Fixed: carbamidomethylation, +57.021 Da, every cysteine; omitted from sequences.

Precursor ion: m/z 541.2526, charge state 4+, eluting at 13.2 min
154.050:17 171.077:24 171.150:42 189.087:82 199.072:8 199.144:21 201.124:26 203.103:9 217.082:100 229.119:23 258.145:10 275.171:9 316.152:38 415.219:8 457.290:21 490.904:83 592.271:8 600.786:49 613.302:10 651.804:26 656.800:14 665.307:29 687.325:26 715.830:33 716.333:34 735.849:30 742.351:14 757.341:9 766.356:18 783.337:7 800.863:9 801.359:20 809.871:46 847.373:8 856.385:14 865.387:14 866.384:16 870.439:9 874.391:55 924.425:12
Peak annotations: 275.171 -> y2 | 613.302 -> y5 | 742.351 -> y6 | 870.439 -> y7 | 600.786 -> y10^2 | 665.307 -> y11^2 | 715.830 -> y12^2 | 766.356 -> y13^2 | 809.871 -> y14^2 | 874.391 -> y15^2 | 217.082 -> b2 | 316.152 -> b3 | 415.219 -> b4 | 258.145 -> y2-NH3 | 592.271 -> y10-NH3^2 | 656.800 -> y11-NH3^2 | 757.341 -> y13-H2O^2 | 800.863 -> y14-H2O^2 | 801.359 -> y14-NH3^2 | 865.387 -> y15-H2O^2 | 199.072 -> b2-H2O | 189.087 -> a2 | 171.150 -> int VV-CO | 199.144 -> int VV | 201.124 -> int EV-CO | 203.103 -> int TT | 229.119 -> int EV | 716.333 -> y12^2 M+1
Rank 1: SEVVESTTESQDKENSHQK
ID confidence: almost certain
Competing matches: n/a
Modified residues: none; Molecular formula: C86H140N26O39; Monoisotopic mass: 2160.9771 Da; Explained intensity: 72%; Bond coverage: 12 of 18; Observed mass: 2160.981 Da

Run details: This sample is of Homo sapiens origin. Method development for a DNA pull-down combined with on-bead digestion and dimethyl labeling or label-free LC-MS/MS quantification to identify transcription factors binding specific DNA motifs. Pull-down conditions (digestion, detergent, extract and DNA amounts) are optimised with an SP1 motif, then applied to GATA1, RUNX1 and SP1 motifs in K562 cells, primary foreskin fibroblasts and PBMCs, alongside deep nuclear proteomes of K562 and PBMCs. Experimental condition: treatment: SP1 motif DNA; method: label-free; digestion: trypsin and LysC. Digestion of the proteins employed trypsin. Spectra were acquired by HCD fragmentation.